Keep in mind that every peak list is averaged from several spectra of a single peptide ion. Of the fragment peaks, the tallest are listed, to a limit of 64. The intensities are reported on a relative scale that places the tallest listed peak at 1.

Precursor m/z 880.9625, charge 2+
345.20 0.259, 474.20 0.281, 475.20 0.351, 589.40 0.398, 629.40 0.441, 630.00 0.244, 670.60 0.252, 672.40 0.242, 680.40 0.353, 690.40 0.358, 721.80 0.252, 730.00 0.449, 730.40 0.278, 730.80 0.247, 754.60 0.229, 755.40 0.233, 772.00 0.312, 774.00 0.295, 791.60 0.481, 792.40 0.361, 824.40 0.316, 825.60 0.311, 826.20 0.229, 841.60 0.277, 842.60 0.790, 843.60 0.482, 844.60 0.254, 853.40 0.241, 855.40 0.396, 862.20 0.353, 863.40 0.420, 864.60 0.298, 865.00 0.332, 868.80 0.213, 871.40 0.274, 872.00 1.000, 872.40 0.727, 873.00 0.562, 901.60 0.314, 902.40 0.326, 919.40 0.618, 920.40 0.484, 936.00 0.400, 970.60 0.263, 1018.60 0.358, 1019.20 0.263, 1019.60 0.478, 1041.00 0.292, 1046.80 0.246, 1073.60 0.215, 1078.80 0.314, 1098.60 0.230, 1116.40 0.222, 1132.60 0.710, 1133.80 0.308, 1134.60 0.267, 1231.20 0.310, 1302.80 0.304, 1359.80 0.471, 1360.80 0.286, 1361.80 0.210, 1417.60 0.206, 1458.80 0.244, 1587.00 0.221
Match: (ac)-LFVGGLNVQTTDEGLR
Certainty: 0.99
Modifications: acetylation on the N-terminus | Calculated mass: 1759.9105 Da | Bonds covered: 12 of 15 | Order not shown by the fragments: L1-F2, G5-L6, G14-L15
Fragment ions: 872.00 prec-H2O^2 | 842.60 b8 | 1132.60 y10 | 919.40 y8 | 843.60 b8 M+1 | 791.60 y7 | 1359.80 y13 | 730.00 y14^2 | 629.40 b6 | 589.40 y5 | 690.40 y6 | 1018.60 y9 | 680.40 y13^2 | 1302.80 y12 | 1360.80 y13 M+1 | 474.20 y4 | 970.60 b9 | 345.20 y3 | 1458.80 y14 | 672.40 y6-H2O | 1587.00 b15

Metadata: Organism of origin: Danio rerio. MS/MS fragmentation: CID. MS2 resolution: low (0.5 m/z tolerance).